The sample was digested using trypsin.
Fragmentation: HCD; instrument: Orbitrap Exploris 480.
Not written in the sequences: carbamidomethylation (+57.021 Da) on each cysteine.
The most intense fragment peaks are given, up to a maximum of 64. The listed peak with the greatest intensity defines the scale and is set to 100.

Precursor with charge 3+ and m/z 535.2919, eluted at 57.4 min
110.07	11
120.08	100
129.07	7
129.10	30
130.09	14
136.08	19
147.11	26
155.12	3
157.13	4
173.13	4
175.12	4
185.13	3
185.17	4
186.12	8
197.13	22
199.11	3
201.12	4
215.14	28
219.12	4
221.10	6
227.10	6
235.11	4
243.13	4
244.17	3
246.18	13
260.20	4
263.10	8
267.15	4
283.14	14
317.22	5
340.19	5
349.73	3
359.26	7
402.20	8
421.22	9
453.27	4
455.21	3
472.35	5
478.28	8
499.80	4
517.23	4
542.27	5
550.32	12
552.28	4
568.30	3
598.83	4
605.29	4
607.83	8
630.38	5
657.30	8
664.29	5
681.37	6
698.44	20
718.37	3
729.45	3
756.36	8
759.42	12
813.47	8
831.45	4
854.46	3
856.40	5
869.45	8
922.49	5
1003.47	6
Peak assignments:
| m/z | ion |
|---|---|
| 147.11 | y1 +K |
| 246.18 | y2 +V |
| 359.26 | y3 +I |
| 472.35 | y4 +I |
| 698.44 | y6 +PE |
| 349.73 | y6++ |
| 813.47 | y7 +D |
| 499.80 | y9++ +GK |
| 550.32 | y10++ +T |
| 607.83 | y11++ +D |
| 681.37 | y12++ +F |
| 243.13 | b2 +EI |
| 1003.47 | b9 |
| 129.10 | y1-H2O |
| 130.09 | y1-NH3 |
| 598.83 | y11-H2O++ |
| 215.14 | a2 |
| 186.12 | internal GK |
| 199.11 | internal PE-CO |
| 227.10 | internal PE |
| 235.11 | internal FD-CO |
| 263.10 | internal FD |
| 340.19 | internal PEI |
| 402.20 | internal DTGK |
| 453.27 | internal PEII |
| 455.21 | internal DPEI |
| 120.08 | immonium F |
Candidates, best first:
- EIFDTGKDPEIIVK (prob. 0.99)
Modified residues: none; Monoisotopic mass: 1602.8505 Da; Intensity explained: 60%; Backbone bonds with an ion: 11 of 13; Neutral mass: 1602.854 Da; Order not fixed by the main ion series: E1-I2, G6-K7
Probably mixed in: FYEEALGLK, charge 2, m/z 535.28; its peaks: y2 260.20, y3 317.22, y6 630.38, y7 759.42, y8 922.49